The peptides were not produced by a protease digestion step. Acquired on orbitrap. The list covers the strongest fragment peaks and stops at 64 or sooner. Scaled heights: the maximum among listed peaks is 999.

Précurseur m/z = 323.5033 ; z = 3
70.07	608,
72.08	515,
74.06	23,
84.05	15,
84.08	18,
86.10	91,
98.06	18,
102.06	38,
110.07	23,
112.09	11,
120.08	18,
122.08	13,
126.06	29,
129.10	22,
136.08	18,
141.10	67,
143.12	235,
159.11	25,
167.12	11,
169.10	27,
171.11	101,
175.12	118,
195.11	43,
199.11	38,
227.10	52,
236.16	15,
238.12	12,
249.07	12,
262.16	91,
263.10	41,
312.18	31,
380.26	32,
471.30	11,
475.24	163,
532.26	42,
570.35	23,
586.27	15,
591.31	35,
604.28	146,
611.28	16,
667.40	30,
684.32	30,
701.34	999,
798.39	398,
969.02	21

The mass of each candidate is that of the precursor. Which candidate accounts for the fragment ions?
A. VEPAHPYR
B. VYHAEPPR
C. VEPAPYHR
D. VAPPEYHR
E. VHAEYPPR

It's D: VAPPEYHR. Matched b and y ions per candidate: 1 for A, 1 for B, 4 for C, 8 for D and 1 for E.

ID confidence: very high, 99%
Explained peaks:
immonium P: 70.07
immonium V: 72.08
immonium E-18: 84.05
immonium E: 102.06
immonium H: 110.07
immonium R-17: 112.09
immonium Y: 136.08
AP-28 internal: 141.10
a2: 143.12
PP-28 internal: 167.12
AP internal: 169.10
b2: 171.11
y1: 175.12
PP internal: 195.11
PE-28 internal: 199.11
PE internal: 227.10
y3^2+: 238.12
y2: 312.18
y3: 475.24
y4-18: 586.27
y4: 604.28
y5-17: 684.32
y5: 701.34
y6: 798.39